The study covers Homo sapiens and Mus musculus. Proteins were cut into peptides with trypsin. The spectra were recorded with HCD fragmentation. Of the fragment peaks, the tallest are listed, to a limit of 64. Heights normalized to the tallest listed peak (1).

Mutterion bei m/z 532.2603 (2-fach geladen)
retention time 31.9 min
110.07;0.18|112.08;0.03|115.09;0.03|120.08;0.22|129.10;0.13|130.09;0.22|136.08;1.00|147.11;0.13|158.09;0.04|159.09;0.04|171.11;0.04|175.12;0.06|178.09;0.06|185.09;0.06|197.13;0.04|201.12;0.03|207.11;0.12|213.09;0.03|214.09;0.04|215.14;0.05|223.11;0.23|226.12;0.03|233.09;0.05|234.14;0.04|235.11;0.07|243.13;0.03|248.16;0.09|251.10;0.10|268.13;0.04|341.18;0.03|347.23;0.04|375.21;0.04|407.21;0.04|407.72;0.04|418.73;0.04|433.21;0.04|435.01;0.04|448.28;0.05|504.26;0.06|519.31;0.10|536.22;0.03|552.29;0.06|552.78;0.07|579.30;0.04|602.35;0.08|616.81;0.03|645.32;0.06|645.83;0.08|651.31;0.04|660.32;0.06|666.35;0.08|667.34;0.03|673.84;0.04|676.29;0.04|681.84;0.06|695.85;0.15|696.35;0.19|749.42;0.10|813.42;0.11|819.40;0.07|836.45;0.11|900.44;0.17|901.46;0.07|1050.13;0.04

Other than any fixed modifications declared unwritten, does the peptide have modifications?
Yes. Mods: oxidation on M4.

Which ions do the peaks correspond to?
147.11 y1 +K; 248.16 y2 +T; 347.23 y3 +V; 448.28 y4 +T; 519.31 y5 +A; 666.35 y6 +M[+15.9949]; 813.42 y7 +F; 900.44 y8 +S; 251.10 b2 +YS; 129.10 y1-H2O; 130.09 y1-NH3; 602.35 y6-CH4SO; 749.42 y7-CH4SO; 836.45 y8-CH4SO; 233.09 b2-H2O; 223.11 a2; 201.12 internal TV; 207.11 internal SF-CO; 235.11 internal SF; 120.08 immonium F; 136.08 immonium Y

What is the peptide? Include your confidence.
- YSFM[+15.9949]ATVTK (99%)

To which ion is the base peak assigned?
m/z 136.08 is immonium Y: the immonium ion of tyrosine.